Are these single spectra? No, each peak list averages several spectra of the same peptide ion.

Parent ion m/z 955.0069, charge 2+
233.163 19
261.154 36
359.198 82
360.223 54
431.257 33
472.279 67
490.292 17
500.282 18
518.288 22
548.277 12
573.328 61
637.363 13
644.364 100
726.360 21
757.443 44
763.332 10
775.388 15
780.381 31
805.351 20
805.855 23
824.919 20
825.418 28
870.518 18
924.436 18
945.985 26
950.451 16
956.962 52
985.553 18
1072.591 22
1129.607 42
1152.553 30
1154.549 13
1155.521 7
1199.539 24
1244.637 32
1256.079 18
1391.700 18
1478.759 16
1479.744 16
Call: LFVASFDGSDLIATLPSR
Confidence in the match: firm, 99%
Also possible: n/a
Share of listed intensity explained: 80% | Backbone bonds with an ion: 14 of 17
Assigned peaks:
233.16,a2
261.15,b2
359.20,y3
360.22,b3
431.26,b4
472.28,y4
490.29,a5
500.28,b5-H2O
518.29,b5
573.33,y5
644.36,y6
757.44,y7
775.39,y15++
780.38,b7
824.92,y16++
825.42,y16++ 13C
870.52,y8
924.44,b9
945.99,parent-H2O++
985.55,y9
1072.59,y10
1129.61,y11
1152.55,b11
1244.64,y12
1391.70,y13
1478.76,y14
1479.74,y14 13C

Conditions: Sample from Zea mays. The fragments were produced by CID.